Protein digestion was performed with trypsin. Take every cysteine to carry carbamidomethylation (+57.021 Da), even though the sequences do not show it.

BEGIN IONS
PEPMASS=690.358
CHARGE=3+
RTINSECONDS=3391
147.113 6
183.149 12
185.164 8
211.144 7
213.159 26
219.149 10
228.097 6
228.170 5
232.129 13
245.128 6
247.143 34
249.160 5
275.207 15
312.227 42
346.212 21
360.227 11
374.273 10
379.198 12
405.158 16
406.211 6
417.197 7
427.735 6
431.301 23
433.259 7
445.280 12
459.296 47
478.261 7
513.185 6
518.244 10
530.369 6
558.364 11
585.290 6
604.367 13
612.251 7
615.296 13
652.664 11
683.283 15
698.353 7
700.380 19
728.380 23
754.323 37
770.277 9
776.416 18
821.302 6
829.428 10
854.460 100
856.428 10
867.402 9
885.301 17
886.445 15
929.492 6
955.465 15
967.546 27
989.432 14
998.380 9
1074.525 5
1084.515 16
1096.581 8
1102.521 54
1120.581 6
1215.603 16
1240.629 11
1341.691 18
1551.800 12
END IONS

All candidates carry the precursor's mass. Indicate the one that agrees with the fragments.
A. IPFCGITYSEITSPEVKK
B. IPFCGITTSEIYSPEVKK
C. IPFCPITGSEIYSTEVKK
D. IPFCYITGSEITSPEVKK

Answer: C

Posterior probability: 98%
Annotation:
| m/z | ion |
|---|---|
| 854.46 | y7 |
| 1102.52 | b10 |
| 967.55 | y8 |
| 728.38 | b6 |
| 700.38 | a6 |
| 776.42 | y14(2+) |
| 1341.69 | y12 |
| 405.16 | internal-PFC |
| 1215.60 | b11 |
| 1084.52 | b10-18 |
| 886.45 | b8 |
| 275.21 | y2 |
| 955.47 | b9-18 |
| 604.37 | y5 |
| 615.30 | b5 |
| 183.15 | a2 |
| 652.66 | y17(3+) |
| 1240.63 | y11 |
| 374.27 | y3 |
| 518.24 | b4 |
| 829.43 | b7 |
| 856.43 | y15(2+) |
| 1096.58 | y9 |
| 211.14 | b2 |
| 417.20 | internal-STEV |
| 427.74 | y7(2+) |
| 585.29 | internal-PITGSE |
| 245.13 | internal-PF |
| 147.11 | y1 |
| 1074.53 | a10 |
| 228.17 | internal-VK |